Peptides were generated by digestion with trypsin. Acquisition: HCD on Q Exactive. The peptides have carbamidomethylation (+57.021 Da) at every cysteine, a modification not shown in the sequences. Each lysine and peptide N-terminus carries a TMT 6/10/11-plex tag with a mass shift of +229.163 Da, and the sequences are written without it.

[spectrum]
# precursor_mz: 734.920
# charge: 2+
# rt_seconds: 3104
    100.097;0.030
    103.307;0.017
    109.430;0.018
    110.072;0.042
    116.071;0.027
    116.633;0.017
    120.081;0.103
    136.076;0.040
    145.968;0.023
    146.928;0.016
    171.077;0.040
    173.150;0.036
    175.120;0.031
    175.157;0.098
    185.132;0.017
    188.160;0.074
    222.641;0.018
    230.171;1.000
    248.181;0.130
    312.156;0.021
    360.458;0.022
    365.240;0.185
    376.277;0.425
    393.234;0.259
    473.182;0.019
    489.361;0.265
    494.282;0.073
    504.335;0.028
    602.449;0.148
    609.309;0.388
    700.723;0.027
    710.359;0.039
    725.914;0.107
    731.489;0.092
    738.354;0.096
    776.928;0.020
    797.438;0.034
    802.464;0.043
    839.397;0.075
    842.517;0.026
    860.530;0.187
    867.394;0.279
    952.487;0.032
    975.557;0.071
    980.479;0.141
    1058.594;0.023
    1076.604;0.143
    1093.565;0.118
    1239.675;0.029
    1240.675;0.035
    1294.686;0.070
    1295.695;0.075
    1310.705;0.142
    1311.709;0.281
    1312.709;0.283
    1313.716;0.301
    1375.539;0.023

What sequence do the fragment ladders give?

For the precursor at m/z 734.920 in charge state 2+, the neutral mass is 1467.825 Da.

y series read C-terminus first; origin at water plus a proton (19.018):
y1 376.277: +357.259 = K(+229.16)
y2 489.361: +113.084 = L/I
y3 602.449: +113.088 = L/I
y4 731.489: +129.040 = E
y5 860.530: +129.041 = E
y6 975.557: +115.027 = D
y7 1076.604: +101.047 = T
What remains between the final y ion and the whole peptide (MH+)? 392.23 = Y with the terminal +229.16

Here is the b series, read from the N-terminus and starting from a proton (1.007):
b1 393.234: +392.227 = Y with the terminal +229.16
b2 494.282: +101.048 = T
b3 609.309: +115.027 = D
b4 738.354: +129.045 = E
b5 867.394: +129.040 = E
b6 980.479: +113.085 = L/I
b7 1093.565: +113.086 = L/I
Going from the last b ion to the whole peptide (MH+ minus water): 357.26 = K(+229.16)

YTDEEILK matches; calculated mass 1467.823 Da. Note that the steps do not separate L from I.

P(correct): 0.99
Annotated peaks:
mz,ion
376.277,y1
489.361,y2
602.449,y3
731.489,y4
860.530,y5
975.557,y6
1076.604,y7
393.234,b1
494.282,b2
609.309,b3
738.354,b4
867.394,b5
980.479,b6
1093.565,b7
842.517,y5-H2O
1058.594,y7-H2O
365.240,a1
710.359,a4
839.397,a5
952.487,a6
725.914,p-H2O^2
136.076,Imm-Y
230.171,whole tag